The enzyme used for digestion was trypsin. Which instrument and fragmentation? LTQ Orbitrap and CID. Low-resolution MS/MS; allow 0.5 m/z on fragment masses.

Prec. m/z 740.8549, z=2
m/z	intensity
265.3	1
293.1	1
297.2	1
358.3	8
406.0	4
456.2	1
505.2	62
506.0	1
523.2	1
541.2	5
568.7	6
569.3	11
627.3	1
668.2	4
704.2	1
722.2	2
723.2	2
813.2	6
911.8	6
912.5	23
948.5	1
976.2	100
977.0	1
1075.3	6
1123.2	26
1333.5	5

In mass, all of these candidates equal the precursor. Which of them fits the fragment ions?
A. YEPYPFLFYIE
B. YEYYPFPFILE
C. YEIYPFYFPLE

Choice C (YEIYPFYFPLE). Compare the matched b and y ions: 2 for A, 3 for B and 12 for C.

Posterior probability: 99%
Ion assignments:
358.3 → y3
406.0 → b3
505.2 → y4
506.0 → y4 iso1
541.2 → a4
569.3 → b4
668.2 → y5
813.2 → b6
912.5 → y7
976.2 → b7
1075.3 → y8
1123.2 → b8
1333.5 → b10